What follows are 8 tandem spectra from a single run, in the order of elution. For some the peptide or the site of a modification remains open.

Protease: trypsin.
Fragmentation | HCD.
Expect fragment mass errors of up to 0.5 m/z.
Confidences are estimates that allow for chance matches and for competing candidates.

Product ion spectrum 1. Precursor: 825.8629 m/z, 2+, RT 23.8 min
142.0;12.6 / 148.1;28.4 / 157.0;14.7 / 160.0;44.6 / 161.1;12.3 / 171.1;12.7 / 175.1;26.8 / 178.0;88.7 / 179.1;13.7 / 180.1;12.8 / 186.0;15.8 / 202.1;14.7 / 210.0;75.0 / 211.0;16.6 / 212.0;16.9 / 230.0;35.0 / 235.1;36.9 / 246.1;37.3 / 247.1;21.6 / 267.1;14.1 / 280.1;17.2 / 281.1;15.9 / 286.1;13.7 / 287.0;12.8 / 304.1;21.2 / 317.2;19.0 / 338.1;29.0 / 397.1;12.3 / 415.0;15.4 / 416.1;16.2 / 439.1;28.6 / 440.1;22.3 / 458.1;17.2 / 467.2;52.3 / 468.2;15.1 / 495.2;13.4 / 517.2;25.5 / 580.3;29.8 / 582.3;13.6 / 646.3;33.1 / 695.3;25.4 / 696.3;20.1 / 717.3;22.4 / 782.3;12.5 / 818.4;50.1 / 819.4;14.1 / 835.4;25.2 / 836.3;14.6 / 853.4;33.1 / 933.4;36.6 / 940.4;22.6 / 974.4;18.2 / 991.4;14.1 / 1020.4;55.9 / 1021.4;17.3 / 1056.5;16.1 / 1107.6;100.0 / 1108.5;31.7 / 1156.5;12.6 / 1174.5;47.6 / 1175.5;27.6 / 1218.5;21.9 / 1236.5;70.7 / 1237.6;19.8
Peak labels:
  157.0 y1-H2O
  175.1 y1
  202.1 a2
  212.0 b2-H2O
  230.0 b2
  246.1 y2
  317.2 y3
  397.1 b4-H2O
  415.0 b4
  416.1 y4
  467.2 y9++
  517.2 y5
  646.3 y6
  717.3 y7
  818.4 y8
  819.4 y8 isotope
  933.4 y9
  1020.4 y10
  1021.4 y10 isotope
  1107.6 y11
  1108.5 y11 isotope
  1236.5 y12
  1237.6 y12 isotope
Putative peptide: (cam)-GDGQESSDTAETVAAR
Match confidence: 45%
Lower-ranked matches: GD(cam)GQESSDTAETVAAR, 20%
Same sequence; the site is what is uncertain.

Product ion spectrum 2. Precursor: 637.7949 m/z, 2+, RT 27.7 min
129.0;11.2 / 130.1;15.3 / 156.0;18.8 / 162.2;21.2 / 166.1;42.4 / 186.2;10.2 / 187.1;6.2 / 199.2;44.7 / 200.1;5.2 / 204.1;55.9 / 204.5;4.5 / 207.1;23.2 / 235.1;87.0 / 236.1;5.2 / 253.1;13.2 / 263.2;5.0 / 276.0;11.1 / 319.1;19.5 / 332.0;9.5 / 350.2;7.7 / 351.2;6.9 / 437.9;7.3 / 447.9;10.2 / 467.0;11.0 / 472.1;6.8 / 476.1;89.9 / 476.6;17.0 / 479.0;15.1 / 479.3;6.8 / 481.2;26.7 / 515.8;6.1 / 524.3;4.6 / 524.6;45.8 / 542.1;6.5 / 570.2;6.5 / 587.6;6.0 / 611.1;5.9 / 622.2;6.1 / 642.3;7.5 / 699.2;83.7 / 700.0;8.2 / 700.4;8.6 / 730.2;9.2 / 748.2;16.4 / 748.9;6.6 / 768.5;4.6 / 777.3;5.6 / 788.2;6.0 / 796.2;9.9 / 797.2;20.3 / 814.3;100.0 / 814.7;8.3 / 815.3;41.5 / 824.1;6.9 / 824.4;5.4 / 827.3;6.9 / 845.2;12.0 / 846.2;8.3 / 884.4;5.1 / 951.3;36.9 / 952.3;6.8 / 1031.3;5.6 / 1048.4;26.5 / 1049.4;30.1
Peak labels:
  129.0 y1-H2O
  130.1 y1-NH3
  199.2 a2
  204.1 y2
  319.1 y3
  350.2 y6++
  476.1 y8++
  479.0 y4
  524.6 y9++
  642.3 y5
  699.2 y6
  796.2 y7-H2O
  797.2 y7-NH3
  814.3 y7
  951.3 y8
  952.3 y8 isotope
  1031.3 y9-NH3
  1048.4 y9
Putative peptide: LIPHN(deam)GYC(cam)DGK
Match confidence: 98%
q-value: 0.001
Stretches of unproven order: G10-K11

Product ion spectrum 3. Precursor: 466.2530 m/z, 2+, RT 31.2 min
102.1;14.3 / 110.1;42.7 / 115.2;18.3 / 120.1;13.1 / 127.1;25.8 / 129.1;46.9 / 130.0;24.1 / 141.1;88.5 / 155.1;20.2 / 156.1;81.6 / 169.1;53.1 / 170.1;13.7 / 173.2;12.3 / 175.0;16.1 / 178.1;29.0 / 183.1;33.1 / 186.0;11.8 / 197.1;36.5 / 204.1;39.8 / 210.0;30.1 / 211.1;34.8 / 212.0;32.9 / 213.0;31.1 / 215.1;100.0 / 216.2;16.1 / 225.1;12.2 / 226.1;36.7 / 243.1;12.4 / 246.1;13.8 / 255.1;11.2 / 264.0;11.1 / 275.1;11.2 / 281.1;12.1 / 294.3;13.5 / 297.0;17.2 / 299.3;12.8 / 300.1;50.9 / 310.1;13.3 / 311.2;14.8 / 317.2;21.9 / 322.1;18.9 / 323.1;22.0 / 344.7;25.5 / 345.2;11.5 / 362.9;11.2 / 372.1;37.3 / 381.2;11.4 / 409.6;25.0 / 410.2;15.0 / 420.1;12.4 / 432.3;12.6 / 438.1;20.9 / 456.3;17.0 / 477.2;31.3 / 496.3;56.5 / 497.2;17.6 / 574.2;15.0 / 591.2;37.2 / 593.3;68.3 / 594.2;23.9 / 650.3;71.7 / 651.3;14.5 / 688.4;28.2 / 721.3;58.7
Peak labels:
  110.1 Imm-H
  156.1 y1
  183.1 a2
  211.1 b2
  300.1 y3
  311.2 a4
  381.2 y4-H2O
  496.3 y5
  497.2 y5 isotope
  593.3 y6
  594.2 y6 isotope
  650.3 y7
  651.3 y7 isotope
  721.3 y8
Putative peptide: LPAGPPVSGH
Match confidence: 99%
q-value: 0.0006
Stretches of unproven order: L1-P2, P6-V7, S8-G9

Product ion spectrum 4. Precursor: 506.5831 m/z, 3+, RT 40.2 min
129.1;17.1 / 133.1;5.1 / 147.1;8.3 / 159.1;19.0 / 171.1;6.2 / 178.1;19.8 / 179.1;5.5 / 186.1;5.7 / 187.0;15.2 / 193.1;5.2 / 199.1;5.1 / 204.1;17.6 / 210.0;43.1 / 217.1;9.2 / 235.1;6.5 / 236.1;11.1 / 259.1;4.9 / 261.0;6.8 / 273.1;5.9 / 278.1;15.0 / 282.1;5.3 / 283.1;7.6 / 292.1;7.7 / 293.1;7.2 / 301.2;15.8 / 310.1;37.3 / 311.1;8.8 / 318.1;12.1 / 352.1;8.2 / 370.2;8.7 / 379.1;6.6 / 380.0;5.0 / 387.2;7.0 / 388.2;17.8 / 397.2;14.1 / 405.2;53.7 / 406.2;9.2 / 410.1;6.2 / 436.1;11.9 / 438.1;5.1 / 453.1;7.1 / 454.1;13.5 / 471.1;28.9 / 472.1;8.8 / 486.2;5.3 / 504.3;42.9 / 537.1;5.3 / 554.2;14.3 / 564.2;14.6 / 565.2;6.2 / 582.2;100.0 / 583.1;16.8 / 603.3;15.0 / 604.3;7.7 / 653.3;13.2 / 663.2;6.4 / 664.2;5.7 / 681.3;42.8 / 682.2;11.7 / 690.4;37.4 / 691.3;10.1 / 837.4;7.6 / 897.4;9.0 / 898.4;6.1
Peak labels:
  129.1 y1-H2O
  147.1 y1
  186.1 y2-H2O
  199.1 b3++
  204.1 y2
  282.1 a2
  301.2 y3-NH3
  310.1 b2
  318.1 y3
  379.1 b3-H2O
  387.2 y4-H2O
  388.2 y4-NH3
  397.2 b3
  405.2 y4
  406.2 y4 isotope
  436.1 b4-H2O
  454.1 b4
  486.2 y5-H2O
  504.3 y5
  554.2 a5
  564.2 b5-H2O
  582.2 b5
  583.1 b5 isotope
  603.3 y6
  604.3 y6 isotope
  653.3 a6
  663.2 b6-H2O
  681.3 b6
  682.2 b6 isotope
  690.4 y7
  691.3 y7 isotope
  837.4 y8
  897.4 b8-H2O
Putative peptide: (cam)-DHSGQVFSVVSNGK
Match confidence: 70%

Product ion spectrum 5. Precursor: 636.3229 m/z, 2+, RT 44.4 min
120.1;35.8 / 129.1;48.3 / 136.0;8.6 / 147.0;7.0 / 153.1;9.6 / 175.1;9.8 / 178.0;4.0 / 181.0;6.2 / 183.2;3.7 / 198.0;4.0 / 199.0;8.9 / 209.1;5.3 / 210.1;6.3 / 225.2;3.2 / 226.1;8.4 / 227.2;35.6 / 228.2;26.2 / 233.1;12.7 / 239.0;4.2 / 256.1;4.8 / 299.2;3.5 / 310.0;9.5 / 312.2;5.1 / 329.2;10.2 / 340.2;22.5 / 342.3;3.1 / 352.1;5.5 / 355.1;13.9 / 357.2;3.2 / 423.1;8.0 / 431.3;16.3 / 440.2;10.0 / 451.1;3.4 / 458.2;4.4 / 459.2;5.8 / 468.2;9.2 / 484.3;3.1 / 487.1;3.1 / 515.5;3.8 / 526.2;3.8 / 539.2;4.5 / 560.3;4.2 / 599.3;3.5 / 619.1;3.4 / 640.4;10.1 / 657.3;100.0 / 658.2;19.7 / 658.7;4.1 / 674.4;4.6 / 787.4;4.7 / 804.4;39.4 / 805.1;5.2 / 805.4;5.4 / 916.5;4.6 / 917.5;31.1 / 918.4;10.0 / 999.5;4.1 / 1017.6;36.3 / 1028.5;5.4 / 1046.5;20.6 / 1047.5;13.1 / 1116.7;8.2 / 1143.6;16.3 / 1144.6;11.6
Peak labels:
  120.1 Imm-F
  129.1 b1
  175.1 y1
  198.0 a2
  209.1 b2-NH3
  226.1 b2
  329.2 y6++
  355.1 b3
  357.2 y3-NH3
  431.3 y4
  440.2 a4
  459.2 y8++
  468.2 b4
  560.3 y5
  640.4 y6-NH3
  657.3 y6
  658.2 y6 isotope
  787.4 y7-NH3
  804.4 y7
  917.5 y8
  918.4 y8 isotope
  1028.5 y9-H2O
  1046.5 y9
  1047.5 y9 isotope
  1143.6 y10
  1144.6 y10 isotope
Putative peptide: (cam)-APELFPEGAQR
Match confidence: 80%

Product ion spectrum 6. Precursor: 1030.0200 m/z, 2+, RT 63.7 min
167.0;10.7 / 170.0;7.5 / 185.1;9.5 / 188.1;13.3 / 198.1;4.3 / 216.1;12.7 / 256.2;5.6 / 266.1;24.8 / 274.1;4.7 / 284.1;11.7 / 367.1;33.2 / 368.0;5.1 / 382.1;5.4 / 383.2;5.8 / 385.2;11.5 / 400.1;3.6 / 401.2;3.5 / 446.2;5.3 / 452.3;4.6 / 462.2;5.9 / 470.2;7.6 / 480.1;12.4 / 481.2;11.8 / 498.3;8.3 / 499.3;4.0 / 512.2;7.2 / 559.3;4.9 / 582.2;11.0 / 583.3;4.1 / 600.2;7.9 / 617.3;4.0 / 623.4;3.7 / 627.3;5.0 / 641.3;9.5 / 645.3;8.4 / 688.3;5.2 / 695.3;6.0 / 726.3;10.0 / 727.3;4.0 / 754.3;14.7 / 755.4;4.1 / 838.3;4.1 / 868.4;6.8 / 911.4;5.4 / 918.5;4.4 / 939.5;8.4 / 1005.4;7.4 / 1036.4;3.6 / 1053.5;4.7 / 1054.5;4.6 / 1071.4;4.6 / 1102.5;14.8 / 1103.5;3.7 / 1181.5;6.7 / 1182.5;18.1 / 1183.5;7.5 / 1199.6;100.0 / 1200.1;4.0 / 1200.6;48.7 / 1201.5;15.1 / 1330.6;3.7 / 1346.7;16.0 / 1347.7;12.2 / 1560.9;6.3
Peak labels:
  188.1 a2
  198.1 b2-H2O
  216.1 b2
  382.1 b4-H2O
  383.2 b4-NH3
  400.1 b4
  446.2 y4
  499.3 b5
  559.3 y5
  582.2 b6-H2O
  688.3 y6
  695.3 b7-H2O
  918.5 y8
  939.5 b9-H2O
  1005.4 y9
  1102.5 y10
  1103.5 y10 isotope
  1181.5 y11-H2O
  1182.5 y11-NH3
  1183.5 y11-NH3 isotope
  1199.6 y11
  1346.7 y12
  1347.7 y12 isotope
  1560.9 y14
Putative peptide: (cam)-SAPSVTLFPPSTEELNANK
Match confidence: 70%

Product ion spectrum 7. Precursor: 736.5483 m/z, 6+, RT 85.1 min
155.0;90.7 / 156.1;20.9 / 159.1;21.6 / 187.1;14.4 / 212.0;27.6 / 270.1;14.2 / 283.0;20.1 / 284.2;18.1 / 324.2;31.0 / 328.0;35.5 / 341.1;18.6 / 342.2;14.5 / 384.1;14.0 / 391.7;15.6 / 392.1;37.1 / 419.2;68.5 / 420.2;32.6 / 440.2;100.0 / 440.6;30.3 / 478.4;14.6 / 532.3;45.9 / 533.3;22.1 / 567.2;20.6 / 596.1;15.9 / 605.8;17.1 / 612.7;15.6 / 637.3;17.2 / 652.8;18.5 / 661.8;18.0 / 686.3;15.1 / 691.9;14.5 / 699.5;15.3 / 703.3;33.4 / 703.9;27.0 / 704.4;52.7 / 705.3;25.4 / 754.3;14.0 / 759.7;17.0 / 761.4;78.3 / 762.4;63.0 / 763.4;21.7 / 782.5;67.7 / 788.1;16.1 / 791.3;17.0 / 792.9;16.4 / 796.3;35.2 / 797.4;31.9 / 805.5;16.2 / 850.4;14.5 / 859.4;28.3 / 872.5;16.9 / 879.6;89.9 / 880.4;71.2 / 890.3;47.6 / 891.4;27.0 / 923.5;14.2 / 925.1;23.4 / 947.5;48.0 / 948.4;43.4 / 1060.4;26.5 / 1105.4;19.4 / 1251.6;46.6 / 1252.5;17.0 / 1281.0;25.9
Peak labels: nothing assigned
Putative peptide: unassigned

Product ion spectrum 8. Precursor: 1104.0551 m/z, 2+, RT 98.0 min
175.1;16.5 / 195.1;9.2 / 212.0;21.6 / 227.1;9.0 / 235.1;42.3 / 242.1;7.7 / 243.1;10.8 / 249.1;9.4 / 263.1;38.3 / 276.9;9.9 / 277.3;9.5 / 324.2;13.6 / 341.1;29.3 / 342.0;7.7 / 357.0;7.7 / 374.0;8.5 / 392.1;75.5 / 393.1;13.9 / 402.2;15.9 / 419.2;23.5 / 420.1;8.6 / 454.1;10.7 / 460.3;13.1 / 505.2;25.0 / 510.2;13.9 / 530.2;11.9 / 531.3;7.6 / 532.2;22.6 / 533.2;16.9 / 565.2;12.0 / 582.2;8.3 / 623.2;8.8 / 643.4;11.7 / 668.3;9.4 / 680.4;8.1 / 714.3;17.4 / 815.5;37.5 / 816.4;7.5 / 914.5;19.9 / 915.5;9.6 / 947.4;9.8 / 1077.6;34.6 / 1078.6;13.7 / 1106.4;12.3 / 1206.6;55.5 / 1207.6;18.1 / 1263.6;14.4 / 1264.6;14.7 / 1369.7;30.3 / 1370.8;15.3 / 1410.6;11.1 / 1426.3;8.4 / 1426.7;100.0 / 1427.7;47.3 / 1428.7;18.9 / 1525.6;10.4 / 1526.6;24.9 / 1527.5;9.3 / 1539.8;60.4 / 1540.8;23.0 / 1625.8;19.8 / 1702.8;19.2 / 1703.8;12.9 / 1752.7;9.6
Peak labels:
  175.1 y1
  235.1 a2
  263.1 b2
  392.1 b3
  393.1 b3 isotope
  402.2 y3
  505.2 b4
  530.2 y4
  643.4 y5
  668.3 b5
  714.3 y6
  815.5 y7
  816.4 y7 isotope
  914.5 y8
  915.5 y8 isotope
  1077.6 y9
  1078.6 y9 isotope
  1206.6 y10
  1207.6 y10 isotope
  1369.7 y11
  1370.8 y11 isotope
  1426.7 y12
  1427.7 y12 isotope
  1539.8 y13
  1540.8 y13 isotope
  1702.8 y14
  1703.8 y14 isotope
Putative peptide: DFELYLGYEYVTALQNLR
Match confidence: 99%
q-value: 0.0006
Stretches of unproven order: D1-F2, N16-L17